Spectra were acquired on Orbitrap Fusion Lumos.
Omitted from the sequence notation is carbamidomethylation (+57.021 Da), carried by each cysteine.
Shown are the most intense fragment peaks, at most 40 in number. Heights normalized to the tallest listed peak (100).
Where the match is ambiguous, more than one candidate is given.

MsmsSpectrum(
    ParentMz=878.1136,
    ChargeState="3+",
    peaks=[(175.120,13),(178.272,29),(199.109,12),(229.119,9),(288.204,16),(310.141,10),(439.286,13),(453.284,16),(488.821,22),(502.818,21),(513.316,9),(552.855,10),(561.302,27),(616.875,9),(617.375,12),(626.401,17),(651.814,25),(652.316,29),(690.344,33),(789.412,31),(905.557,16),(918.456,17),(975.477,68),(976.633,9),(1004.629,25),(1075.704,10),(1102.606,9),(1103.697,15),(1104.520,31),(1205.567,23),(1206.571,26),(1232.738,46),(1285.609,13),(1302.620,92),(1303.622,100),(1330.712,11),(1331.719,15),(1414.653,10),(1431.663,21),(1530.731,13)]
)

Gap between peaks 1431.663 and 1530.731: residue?
Measured gap 99.068 versus residue mass 99.068: a match to valine (V).

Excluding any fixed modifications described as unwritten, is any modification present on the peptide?
Yes, the following: phosphorylation on S7.

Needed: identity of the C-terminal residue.
Arginine, R.

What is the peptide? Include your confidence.
LKDRLPS(ph)IVVEPTEGEVESGELR
Estimated confidence: secure

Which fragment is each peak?
175.12 y1 +R, 288.20 y2 +L, 561.30 y5 +SGE, 690.34 y6 +E, 789.41 y7 +V, 918.46 y8 +E, 975.48 y9 +G, 1104.52 y10 +E, 1205.57 y11 +T, 1302.62 y12 +P, 651.81 y12²⁺, 1431.66 y13 +E, 1530.73 y14 +V, 513.32 b4, 626.40 b5 +L, 1102.61 b9, 1330.71 b11 +VE, 905.56 b8-H3PO4, 453.28 b8-H3PO4²⁺, 1004.63 b9-H3PO4, 502.82 b9-H3PO4²⁺, 1103.70 b10-H3PO4, 1232.74 b11-H3PO4, 616.88 b11-H3PO4²⁺, 199.11 int. PT, 229.12 int. VE, 617.38 b11-H3PO4²⁺ 13C, 652.32 y12²⁺ 13C, 1206.57 y11 13C, 1303.62 y12 13C, 1331.72 b11 13C

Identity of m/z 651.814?
For m/z 651.814, the assignment is y12²⁺: the last 12 residues (PTEGEVESGELR), charge 2+.